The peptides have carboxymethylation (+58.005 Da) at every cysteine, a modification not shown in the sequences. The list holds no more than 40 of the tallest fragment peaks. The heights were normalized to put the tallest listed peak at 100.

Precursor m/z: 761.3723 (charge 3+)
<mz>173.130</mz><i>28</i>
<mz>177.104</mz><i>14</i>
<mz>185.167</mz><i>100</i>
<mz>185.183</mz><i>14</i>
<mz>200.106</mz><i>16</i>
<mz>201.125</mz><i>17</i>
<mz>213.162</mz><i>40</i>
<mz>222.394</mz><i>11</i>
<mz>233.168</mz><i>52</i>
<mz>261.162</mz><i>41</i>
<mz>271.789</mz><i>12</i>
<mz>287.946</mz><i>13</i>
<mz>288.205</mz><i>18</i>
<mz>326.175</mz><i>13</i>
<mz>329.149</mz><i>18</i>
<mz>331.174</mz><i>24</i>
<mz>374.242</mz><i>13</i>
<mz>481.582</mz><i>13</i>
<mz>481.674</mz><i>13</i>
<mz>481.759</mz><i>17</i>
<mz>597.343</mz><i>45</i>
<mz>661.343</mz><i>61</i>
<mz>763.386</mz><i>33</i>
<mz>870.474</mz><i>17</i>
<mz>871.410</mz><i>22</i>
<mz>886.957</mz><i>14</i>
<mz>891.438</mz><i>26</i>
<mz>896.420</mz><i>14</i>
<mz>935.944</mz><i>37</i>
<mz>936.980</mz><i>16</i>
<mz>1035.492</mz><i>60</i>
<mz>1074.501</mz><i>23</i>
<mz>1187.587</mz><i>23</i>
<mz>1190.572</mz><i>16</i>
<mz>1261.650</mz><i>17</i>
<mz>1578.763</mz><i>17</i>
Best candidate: LVAQEYYEVLDHCSSILNK
Probability correct: 0.90
Molecular formula: C101H156N24O34S
Theoretical neutral mass: 2281.0936 Da
Precursor error: +0.6 ppm
Share of listed intensity explained: 42%
Bonds covered: 8 of 18
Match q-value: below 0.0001
Protein: AH receptor-interacting protein (Aip, O08915)
Stretches of unproven order: L1-V2, A3-Q4, Y7-V9, D11-I16, N18-K19
Peak identities:
  261.162 y2
  374.242 y3
  1074.501 y9
  1187.587 y10
  1578.763 y13
  871.410 y14^2
  935.944 y15^2
  1035.492 y17^2
  213.162 b2
  185.167 a2
  329.149 AQE internal

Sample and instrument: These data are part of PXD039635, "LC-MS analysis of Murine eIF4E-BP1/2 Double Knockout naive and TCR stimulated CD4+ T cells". Origin (species): Mus musculus. Recorded for this sample: material: CD4+ T cells. Proteins were digested with trypsin. Measurements were performed with Orbitrap Fusion as the instrument.